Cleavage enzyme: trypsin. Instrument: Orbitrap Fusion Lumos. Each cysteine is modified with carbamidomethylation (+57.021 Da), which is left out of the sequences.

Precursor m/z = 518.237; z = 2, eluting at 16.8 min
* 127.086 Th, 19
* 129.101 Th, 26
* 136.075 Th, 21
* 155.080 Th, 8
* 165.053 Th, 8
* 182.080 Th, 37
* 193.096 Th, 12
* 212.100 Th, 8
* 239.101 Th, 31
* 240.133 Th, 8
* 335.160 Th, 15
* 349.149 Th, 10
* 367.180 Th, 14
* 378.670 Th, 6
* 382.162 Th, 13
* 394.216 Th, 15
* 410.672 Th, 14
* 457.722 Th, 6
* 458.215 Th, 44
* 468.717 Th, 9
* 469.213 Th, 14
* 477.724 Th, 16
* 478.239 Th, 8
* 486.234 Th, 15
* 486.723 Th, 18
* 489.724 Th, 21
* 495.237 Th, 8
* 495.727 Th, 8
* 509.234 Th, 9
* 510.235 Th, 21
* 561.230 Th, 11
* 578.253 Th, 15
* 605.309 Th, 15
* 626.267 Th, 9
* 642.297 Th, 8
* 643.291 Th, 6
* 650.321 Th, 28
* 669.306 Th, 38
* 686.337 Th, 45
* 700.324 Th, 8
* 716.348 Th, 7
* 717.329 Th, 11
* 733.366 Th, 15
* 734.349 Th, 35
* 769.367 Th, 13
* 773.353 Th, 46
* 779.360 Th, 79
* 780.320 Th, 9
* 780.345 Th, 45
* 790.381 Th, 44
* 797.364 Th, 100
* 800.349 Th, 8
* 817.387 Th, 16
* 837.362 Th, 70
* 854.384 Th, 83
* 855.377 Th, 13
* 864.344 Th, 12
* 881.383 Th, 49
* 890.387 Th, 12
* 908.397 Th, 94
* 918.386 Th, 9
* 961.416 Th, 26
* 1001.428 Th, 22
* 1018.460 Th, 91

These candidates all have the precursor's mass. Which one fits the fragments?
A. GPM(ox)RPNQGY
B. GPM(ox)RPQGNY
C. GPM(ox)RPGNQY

The peptide is GPM(ox)RPNQGY (A). How many b and y ions does each candidate match? 12 for A, 8 for B and 8 for C.

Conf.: 98%
Fragment annotation:
m/z 182.080: y1 +Y
m/z 239.101: y2 +G
m/z 578.253: y5 +PNQ
m/z 734.349: y6 +R
m/z 881.383: y7 +M(ox)
m/z 489.724: y8²⁺ +P
m/z 155.080: b2 +GP
m/z 458.215: b4 +M(ox)R
m/z 669.306: b6 +PN
m/z 335.160: b6²⁺
m/z 797.364: b7 +Q
m/z 854.384: b8 +G
m/z 349.149: y3-H2O
m/z 561.230: y5-NH3
m/z 717.329: y6-NH3
m/z 817.387: y7-CH4SO
m/z 864.344: y7-NH3
m/z 961.416: y8-NH3
m/z 457.722: y8-CH4SO²⁺
m/z 394.216: b4-CH4SO
m/z 605.309: b6-CH4SO
m/z 733.366: b7-CH4SO
m/z 779.360: b7-H2O
m/z 780.345: b7-NH3
m/z 837.362: b8-NH3
m/z 127.086: a2
m/z 769.367: a7
m/z 486.234: precursor-CH4SO²⁺
m/z 509.234: precursor-H2O²⁺
m/z 212.100: internal PN
m/z 136.075: imm Y